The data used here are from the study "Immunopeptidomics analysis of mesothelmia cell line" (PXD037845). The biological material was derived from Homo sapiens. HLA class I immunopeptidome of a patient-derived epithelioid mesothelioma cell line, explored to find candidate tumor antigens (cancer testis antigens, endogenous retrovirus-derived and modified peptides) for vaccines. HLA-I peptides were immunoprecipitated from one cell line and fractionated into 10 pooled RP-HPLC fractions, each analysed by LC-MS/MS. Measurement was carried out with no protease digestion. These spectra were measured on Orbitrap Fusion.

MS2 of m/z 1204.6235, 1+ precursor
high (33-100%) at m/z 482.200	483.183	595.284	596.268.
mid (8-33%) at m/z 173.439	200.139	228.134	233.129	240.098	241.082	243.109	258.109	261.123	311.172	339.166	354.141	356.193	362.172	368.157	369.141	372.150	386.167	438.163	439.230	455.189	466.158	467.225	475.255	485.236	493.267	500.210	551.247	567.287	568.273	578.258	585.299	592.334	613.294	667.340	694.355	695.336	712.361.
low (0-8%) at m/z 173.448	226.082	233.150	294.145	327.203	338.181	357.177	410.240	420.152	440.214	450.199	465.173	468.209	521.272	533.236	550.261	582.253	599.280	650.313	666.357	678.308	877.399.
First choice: QEQNIVPYTI
Est. probability: 0.99
Not ruled out: none found
PTMs: none
Theoretical neutral mass: 1203.6136 Da
Error: +2.2 ppm
Matched intensity: 44%
Cleavages seen: 6 of 9
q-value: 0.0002
Taxon: Homo sapiens
Precursor neutral mass: 1203.616 Da
Peak identities:
y(2)	233.150
y(4)	493.267
y(5)	592.334
b(2)	258.109
b(3)	386.167
b(4)	500.210
b(5)	613.294
b(6)	712.361
y(4)-18	475.255
b(5)-18	595.284
b(5)-17	596.268
b(6)-18	694.355
b(6)-17	695.336
a(5)	585.299
int(NIV)	327.203
int(EQN-18)	354.141
int(QNI)	356.193
int(PYT)	362.172
int(EQN)	372.150
int(EQNI)	485.236